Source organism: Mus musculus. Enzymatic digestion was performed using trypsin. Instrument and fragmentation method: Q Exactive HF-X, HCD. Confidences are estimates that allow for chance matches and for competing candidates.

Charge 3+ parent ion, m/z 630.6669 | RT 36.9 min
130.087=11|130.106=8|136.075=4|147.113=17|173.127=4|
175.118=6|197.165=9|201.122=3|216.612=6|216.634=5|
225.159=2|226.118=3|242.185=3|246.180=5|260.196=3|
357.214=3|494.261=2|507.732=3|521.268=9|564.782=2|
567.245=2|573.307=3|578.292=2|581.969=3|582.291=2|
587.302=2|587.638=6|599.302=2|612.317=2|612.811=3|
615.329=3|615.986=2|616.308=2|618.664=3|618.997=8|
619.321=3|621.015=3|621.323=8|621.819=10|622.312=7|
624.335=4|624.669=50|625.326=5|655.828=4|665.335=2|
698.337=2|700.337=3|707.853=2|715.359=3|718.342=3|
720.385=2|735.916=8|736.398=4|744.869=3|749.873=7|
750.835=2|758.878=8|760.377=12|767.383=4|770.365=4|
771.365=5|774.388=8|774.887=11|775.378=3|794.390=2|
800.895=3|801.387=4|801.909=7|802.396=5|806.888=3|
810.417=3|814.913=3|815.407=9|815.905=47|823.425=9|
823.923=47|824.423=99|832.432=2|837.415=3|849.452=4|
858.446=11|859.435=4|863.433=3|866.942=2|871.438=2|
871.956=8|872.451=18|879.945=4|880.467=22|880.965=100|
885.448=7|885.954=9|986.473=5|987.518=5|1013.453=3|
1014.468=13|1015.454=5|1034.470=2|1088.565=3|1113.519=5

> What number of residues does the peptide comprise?
17 residues in total.

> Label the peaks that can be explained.
130.087 (y1-NH3) | 147.113 (y1) | 173.127 (a2) | 201.122 (b2) | 242.185 (y2-H2O) | 260.196 (y2) | 357.214 (y3-NH3) | 521.268 (b9²⁺) | 564.782 (b10²⁺) | 612.317 (b11-H2O²⁺) | 612.811 (b11-NH3²⁺) | 621.323 (b11²⁺) | 624.669 (parent-H2O³⁺) | 655.828 (b12-H2O²⁺) | 715.359 (b13²⁺) | 749.873 (b14-H2O²⁺) | 758.878 (b14²⁺) | 767.383 (y14²⁺) | 806.888 (b15-H2O²⁺) | 815.905 (b15²⁺) | 832.432 (y8-NH3) | 849.452 (y8) | 863.433 (b16-H2O²⁺) | 872.451 (b16²⁺)

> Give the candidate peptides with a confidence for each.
{"SIRNPMRADSISTSNIK": "very high"}

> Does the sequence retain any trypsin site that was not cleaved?
Uncut after R3 and R7; total 2.

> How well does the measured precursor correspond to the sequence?
theoretical_mz=630.6669; error=0.0 ppm.

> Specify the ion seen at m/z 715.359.
The peak at m/z 715.359 is assigned to b13²⁺, which represents the first 13 residues (SIRNPMRADSIST), charge 2+.

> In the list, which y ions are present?
y1, y2, y8 and y14.